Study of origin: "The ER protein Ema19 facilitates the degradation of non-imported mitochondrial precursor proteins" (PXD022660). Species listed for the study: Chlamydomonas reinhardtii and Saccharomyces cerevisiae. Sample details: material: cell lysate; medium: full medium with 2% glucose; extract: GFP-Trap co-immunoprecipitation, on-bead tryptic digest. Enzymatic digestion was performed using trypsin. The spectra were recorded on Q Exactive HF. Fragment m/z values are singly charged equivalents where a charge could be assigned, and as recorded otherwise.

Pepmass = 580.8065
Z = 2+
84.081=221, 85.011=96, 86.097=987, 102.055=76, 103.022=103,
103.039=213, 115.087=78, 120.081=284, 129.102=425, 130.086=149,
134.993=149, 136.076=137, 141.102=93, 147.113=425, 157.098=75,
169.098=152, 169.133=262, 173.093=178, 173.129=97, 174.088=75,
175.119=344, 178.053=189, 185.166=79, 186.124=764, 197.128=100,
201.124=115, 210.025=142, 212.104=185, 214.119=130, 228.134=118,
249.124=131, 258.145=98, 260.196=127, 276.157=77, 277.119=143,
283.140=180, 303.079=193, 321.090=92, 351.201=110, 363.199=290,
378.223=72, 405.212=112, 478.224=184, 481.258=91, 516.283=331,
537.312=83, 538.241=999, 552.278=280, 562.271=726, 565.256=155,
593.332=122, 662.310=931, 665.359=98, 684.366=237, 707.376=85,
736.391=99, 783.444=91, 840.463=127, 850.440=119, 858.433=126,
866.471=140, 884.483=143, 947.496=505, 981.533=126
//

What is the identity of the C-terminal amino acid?
Residue: lysine (K).

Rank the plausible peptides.
NVPNAIFSNGK
Chance of being right: 99%

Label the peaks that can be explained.
84.081 [K-NH3 immonium], 86.097 [L/I immonium], 120.081 [F immonium], 129.102 [y1-H2O], 130.086 [y1-NH3], 147.113 [y1], 186.124 [a2], 214.119 [b2], 283.140 [internal PNA], 405.212 [y4], 552.278 [y5], 665.359 [y6], 736.391 [y7], 850.440 [y8], 947.496 [y9]

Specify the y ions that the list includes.
y1, y4, y5, y6, y7, y8 and y9.

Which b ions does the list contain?
b2.

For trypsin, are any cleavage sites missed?
Zero missed sites.

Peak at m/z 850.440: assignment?
The annotation at m/z 850.440 is y8, which stands for the last 8 residues (NAIFSNGK), charge 1+.